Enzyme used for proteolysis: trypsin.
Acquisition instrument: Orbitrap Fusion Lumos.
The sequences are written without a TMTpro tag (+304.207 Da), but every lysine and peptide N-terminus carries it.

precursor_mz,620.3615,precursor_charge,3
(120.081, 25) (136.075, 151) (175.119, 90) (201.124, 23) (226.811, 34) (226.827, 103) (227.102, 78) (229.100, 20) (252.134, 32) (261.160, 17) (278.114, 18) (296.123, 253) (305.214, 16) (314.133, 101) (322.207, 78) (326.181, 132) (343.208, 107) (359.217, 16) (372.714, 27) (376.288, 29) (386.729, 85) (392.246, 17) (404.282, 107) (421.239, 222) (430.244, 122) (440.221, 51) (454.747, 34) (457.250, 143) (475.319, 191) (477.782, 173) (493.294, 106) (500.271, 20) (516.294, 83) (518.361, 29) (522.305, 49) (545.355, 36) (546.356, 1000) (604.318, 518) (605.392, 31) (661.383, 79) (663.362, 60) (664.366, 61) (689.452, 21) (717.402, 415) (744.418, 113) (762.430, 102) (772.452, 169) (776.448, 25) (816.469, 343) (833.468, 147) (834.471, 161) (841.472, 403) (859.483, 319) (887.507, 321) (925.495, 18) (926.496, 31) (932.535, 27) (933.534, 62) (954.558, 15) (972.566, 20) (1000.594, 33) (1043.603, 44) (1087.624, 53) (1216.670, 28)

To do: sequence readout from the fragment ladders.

For precursor m/z 620.3615 and charge 3+: neutral mass 1858.063 Da.

From the C-terminus, the y series, with water plus one proton (19.018) as its origin:
y1 175.119: +156.101 = R
y3 343.208: +168.089 = tentatively A + P, order unknown
y4 457.250: +114.042 = N
y5 604.318: +147.068 = F
y6 717.402: +113.084 = L/I
y7 816.469: +99.067 = V
y8 887.507: +71.038 = A
y9 1000.594: +113.087 = L/I
y10 1087.624: +87.030 = S
y11 1216.670: +129.046 = E
Mass difference, last y ion to MH+: 642.40 = an open gap

The b series goes from the N-terminus, and its starting value is a proton (1.007):
b1 404.282: +403.275 = V with the terminal +304.21
b2 475.319: +71.037 = A
b3 546.356: +71.037 = A
b5 772.452: +226.096 = tentatively E + P, order unknown
b6 859.483: +87.031 = S
b7 972.566: +113.083 = L/I
b8 1043.603: +71.037 = A

Between the cleavages of b 546.356 and y 1216.670, by the precursor mass: 97.05 = P

Sequence with mass gaps: VAAPESLAVLFN[gap 168.089]R. Leu and Ile weigh the same, so both are written L.

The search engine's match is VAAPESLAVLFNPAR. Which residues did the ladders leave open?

Gap 168.089 -> PA (168.090)
Whole peptide: calculated 1858.064 Da, measured 1858.063.

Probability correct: 99%
Assigned peaks: {"immonium F": 120.081, "y(1)": 175.119, "internal SL": 201.124, "internal PE": 227.102, "internal LF": 261.160, "internal PES-H2O": 296.123, "tag ion": 305.214, "internal PES": 314.133, "y(3)-NH3": 326.181, "y(3)": 343.208, "a(1)": 376.288, "b(1)": 404.282, "y(4)-NH3": 440.221, "y(4)": 457.250, "b(2)": 475.319, "a(3)": 518.361, "b(3)": 546.356, "y(5)": 604.318, "y(6)": 717.402, "b(5)": 772.452, "y(7)": 816.469, "b(6)-H2O": 841.472, "b(6)": 859.483, "y(8)": 887.507, "b(7)-H2O": 954.558, "b(7)": 972.566, "y(9)": 1000.594, "b(8)": 1043.603, "y(10)": 1087.624, "y(11)": 1216.670}